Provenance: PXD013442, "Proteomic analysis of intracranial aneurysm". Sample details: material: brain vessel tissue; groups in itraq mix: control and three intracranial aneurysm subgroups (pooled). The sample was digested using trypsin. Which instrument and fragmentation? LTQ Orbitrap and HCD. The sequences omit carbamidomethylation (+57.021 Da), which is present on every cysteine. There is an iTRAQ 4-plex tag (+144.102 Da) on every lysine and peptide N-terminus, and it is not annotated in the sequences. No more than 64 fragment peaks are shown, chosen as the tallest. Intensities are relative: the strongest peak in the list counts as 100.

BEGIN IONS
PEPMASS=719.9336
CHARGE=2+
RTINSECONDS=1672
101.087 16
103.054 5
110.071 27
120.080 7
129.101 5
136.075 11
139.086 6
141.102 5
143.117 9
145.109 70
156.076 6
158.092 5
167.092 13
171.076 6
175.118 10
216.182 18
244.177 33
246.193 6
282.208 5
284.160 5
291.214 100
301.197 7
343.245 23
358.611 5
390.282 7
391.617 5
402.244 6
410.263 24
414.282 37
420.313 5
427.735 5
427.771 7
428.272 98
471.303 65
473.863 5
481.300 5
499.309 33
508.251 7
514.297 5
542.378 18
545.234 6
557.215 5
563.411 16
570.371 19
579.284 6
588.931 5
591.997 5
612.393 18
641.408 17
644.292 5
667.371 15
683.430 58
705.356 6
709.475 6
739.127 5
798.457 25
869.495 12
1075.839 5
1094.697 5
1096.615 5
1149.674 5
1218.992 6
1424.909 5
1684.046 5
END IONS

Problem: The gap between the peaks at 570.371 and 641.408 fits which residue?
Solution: Gap: 71.037 | Match: alanine (A) | Residue mass: 71.037

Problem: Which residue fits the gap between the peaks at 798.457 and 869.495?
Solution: The separation is 71.038, consistent with alanine (A) at residue mass 71.037.

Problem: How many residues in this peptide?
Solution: 12 residues in total.

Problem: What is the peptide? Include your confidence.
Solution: VVAGVAN(deam)ALAHK (prob. 0.99)

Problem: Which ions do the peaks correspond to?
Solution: 291.214 y1, 428.272 y2, 499.309 y3, 612.393 y4, 683.430 y5, 798.457 y6, 869.495 y7, 1096.615 y10, 244.177 b1, 343.245 b2, 414.282 b3, 471.303 b4, 570.371 b5, 641.408 b6, 410.263 y2-H2O, 481.300 y3-H2O, 216.182 a1, 542.378 a5, 110.071 immonium H, 145.109 tag ion

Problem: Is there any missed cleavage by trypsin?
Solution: Zero.

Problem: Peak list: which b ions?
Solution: b1, b2, b3, b4, b5 and b6.

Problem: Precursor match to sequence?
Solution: -1.4 ppm, based on a calculated m/z of 719.9346.